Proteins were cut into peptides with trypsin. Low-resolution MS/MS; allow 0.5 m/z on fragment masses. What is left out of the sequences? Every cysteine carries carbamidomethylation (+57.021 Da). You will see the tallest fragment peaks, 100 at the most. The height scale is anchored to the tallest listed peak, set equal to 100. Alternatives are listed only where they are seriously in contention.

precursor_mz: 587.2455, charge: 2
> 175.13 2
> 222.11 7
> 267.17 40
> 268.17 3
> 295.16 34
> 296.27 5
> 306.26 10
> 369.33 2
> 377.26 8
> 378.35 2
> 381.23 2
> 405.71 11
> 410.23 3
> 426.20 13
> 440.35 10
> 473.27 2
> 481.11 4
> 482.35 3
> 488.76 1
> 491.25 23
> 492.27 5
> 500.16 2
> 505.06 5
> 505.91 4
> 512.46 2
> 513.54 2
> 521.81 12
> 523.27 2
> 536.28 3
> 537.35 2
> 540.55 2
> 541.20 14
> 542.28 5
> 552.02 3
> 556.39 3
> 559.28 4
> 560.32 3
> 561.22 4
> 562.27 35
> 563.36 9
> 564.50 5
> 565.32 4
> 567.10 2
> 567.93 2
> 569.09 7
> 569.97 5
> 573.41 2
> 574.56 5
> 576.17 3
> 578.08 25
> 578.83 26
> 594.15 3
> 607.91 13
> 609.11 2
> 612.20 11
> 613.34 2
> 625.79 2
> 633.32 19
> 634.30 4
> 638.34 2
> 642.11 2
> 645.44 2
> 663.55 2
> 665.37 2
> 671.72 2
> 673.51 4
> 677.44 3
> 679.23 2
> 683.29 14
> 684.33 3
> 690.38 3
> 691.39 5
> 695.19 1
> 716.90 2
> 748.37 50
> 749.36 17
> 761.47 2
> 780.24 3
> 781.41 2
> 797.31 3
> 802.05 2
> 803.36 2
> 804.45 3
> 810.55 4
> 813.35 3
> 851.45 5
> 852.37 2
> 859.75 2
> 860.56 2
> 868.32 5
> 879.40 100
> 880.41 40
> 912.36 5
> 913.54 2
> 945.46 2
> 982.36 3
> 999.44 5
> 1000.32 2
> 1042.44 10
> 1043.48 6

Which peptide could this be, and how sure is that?
MYMDAANAMR - confident, 99%

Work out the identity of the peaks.
175.13 = y1, 267.17 = a2, 295.16 = b2, 306.26 = y2, 377.26 = y3, 378.35 = y3 M+1, 426.20 = b3, 440.35 = y8(2+), 491.25 = y4, 492.27 = y4 M+1, 521.81 = y9(2+), 523.27 = b4-H2O, 541.20 = b4, 542.28 = b4 M+1, 562.27 = y5, 563.36 = y5 M+1, 578.08 = precursor-H2O(2+), 594.15 = b5-H2O, 612.20 = b5, 613.34 = b5 M+1, 633.32 = y6, 634.30 = y6 M+1, 683.29 = b6, 684.33 = b6 M+1, 748.37 = y7, 749.36 = y7 M+1, 780.24 = b7-NH3, 781.41 = b7-NH3 M+1, 797.31 = b7, 868.32 = b8, 879.40 = y8, 880.41 = y8 M+1, 982.36 = b9-NH3, 999.44 = b9, 1000.32 = b9 M+1, 1042.44 = y9, 1043.48 = y9 M+1